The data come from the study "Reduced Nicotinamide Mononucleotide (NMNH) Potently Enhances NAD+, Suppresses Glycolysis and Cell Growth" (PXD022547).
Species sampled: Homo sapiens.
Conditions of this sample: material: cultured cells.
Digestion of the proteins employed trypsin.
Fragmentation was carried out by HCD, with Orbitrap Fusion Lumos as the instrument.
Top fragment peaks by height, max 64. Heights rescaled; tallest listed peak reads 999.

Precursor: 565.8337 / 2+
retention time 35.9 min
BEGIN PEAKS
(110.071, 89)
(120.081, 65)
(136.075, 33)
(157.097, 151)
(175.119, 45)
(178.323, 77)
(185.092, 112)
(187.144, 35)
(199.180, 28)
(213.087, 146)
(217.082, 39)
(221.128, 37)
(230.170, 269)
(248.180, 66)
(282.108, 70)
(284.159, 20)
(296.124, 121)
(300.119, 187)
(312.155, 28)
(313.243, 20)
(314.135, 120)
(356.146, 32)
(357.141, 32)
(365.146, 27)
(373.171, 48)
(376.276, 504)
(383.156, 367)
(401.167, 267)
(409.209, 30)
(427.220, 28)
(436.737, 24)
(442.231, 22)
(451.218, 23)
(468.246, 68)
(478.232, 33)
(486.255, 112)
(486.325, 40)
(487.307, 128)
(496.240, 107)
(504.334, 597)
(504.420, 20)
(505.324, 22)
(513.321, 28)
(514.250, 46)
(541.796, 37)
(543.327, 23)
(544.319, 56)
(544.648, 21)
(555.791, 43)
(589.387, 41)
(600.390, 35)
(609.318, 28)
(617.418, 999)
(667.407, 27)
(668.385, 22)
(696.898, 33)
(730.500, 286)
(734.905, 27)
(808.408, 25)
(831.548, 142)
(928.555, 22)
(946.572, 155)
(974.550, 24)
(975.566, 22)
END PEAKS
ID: SPDTILQK[TMT6plex] - 99%
PTMs: a TMT 6/10/11-plex tag on K8
Theoretical neutral mass: 1129.6546 Da
Matched intensity: 79%
Taxon: Homo sapiens
Assignments:
BEGIN PEAKS
(110.071, 89) = ?
(120.081, 65) = ?
(136.075, 33) = ?
(157.097, 151) = a2
(175.119, 45) = ?
(178.323, 77) = ?
(185.092, 112) = b2
(187.144, 35) = ?
(199.180, 28) = ?
(213.087, 146) = int. PD
(217.082, 39) = int. DT
(221.128, 37) = ?
(230.170, 269) = whole tag
(248.180, 66) = ?
(282.108, 70) = b3-H2O
(284.159, 20) = ?
(296.124, 121) = int. PDT-H2O
(300.119, 187) = b3
(312.155, 28) = ?
(313.243, 20) = ?
(314.135, 120) = int. PDT
(356.146, 32) = ?
(357.141, 32) = ?
(365.146, 27) = ?
(373.171, 48) = a4
(376.276, 504) = y1
(383.156, 367) = b4-H2O
(401.167, 267) = b4
(409.209, 30) = ?
(427.220, 28) = int. PDTI
(436.737, 24) = ?
(442.231, 22) = ?
(451.218, 23) = ?
(468.246, 68) = ?
(478.232, 33) = ?
(486.255, 112) = a5
(486.325, 40) = y2-H2O
(487.307, 128) = y2-NH3
(496.240, 107) = b5-H2O
(504.334, 597) = y2
(504.420, 20) = ?
(505.324, 22) = ?
(513.321, 28) = ?
(514.250, 46) = b5
(541.796, 37) = ?
(543.327, 23) = ?
(544.319, 56) = ?
(544.648, 21) = ?
(555.791, 43) = ?
(589.387, 41) = ?
(600.390, 35) = y3-NH3
(609.318, 28) = b6-H2O
(617.418, 999) = y3
(667.407, 27) = ?
(668.385, 22) = ?
(696.898, 33) = ?
(730.500, 286) = y4
(734.905, 27) = ?
(808.408, 25) = ?
(831.548, 142) = y5
(928.555, 22) = ?
(946.572, 155) = y6
(974.550, 24) = ?
(975.566, 22) = ?
END PEAKS